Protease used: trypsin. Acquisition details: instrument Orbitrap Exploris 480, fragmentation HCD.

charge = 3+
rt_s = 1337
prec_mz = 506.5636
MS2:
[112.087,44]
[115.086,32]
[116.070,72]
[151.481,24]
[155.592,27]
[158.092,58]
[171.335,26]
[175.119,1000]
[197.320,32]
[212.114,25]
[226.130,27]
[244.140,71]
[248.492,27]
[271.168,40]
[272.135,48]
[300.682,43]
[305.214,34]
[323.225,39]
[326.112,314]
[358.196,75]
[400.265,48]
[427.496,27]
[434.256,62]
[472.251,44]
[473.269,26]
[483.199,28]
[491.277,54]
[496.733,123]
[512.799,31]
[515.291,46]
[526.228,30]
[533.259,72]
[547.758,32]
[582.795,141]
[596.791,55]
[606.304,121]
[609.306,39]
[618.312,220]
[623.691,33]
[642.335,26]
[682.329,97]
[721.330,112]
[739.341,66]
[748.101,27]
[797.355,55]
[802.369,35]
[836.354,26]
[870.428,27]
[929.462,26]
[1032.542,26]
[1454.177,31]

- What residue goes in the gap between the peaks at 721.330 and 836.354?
  The gap equals 115.024 and corresponds to aspartate (D), which has a residue mass of 115.027.

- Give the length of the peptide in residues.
  The peptide is 10 residues long.

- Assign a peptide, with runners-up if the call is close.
  (tmtpro)-EGDDDRTVC(triox)R
Match confidence: 0.90

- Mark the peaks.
  112.087: Imm-R-NH3
158.092: y1-NH3
175.119: y1
244.140: int. DR-CO
272.135: int. DR
305.214: tag ion
326.112: y2
434.256: b1
472.251: int. DRTV
473.269: b2-H2O
491.277: b2
496.733: b6^2+
526.228: y4
596.791: b8^2+
606.304: b3
682.329: y5
721.330: b4
797.355: y6
836.354: b5

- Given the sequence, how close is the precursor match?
  That is an error of -3.9 ppm, since the calculated m/z is 506.5656.

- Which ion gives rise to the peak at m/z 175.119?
  The peak at m/z 175.119 is the ion y1, which here means the last residue (R), charge 1+.

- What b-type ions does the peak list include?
  b1, b2, b3, b4, b5, b6 and b8.

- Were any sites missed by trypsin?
  n = 1; after R6.